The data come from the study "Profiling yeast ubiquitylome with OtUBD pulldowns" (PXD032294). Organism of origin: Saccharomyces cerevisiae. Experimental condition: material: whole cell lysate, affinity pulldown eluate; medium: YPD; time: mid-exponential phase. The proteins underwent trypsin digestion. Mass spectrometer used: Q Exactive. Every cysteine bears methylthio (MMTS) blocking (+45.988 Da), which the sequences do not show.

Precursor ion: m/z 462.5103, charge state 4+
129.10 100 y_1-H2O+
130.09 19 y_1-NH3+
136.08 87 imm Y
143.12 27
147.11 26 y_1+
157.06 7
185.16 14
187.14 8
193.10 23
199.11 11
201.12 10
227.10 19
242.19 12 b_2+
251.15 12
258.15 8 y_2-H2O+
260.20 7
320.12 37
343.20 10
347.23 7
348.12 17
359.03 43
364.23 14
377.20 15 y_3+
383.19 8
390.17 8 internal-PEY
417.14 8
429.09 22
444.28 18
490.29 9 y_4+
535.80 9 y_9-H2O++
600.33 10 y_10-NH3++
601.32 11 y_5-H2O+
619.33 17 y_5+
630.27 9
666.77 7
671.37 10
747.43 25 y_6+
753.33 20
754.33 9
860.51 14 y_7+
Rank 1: LKPEYQEVIKEITEK (confident, 99%)
Modified residues: none | Molecular formula: C84H139N19O27 | Share of listed intensity explained: 49% | Backbone bonds with an ion: 7 of 14 | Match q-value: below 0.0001